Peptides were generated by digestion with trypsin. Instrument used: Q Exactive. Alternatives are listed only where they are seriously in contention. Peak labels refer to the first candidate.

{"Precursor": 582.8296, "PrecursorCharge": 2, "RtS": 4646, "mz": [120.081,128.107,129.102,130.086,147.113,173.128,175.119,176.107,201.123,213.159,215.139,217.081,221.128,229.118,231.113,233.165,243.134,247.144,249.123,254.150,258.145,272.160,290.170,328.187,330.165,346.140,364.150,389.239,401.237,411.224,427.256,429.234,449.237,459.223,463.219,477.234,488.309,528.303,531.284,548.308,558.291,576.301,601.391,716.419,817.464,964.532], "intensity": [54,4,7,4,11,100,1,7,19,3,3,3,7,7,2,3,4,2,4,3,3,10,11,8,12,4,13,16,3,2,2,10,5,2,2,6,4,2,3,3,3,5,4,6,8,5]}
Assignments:
y1 +K	147.113
y2 +E(+14.02)	290.170
y3 +V	389.239
y4 +V	488.309
y5 +L	601.391
y6 +D	716.419
y7 +T	817.464
y8 +F	964.532
b2 +SL	201.123
b4 +FT	449.237
y1-H2O	129.102
y1-NH3	130.086
y2-H2O	272.160
a2	173.128
int LV	213.159
int VE(+14.02)-CO	215.139
int TD	217.081
int FT-CO	221.128
int DL	229.118
int FT-H2O	231.113
int VE(+14.02)	243.134
int FT	249.123
int DLV	328.187
int TDL	330.165
int FTD-H2O	346.140
int FTD	364.150
int DLVV	427.256
int TDLV	429.234
int LFTD	477.234
immonium F	120.081
Putative peptide: SLFTDLVVE(+14.02)K (90%)
Mods: methylation on E9 | Molecular formula: C54H89N11O17 | Theoretical neutral mass: 1163.6438 Da | Precursor error: +0.7 ppm | Bond coverage: 8 of 9 | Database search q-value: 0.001 | Neutral mass: 1163.645 Da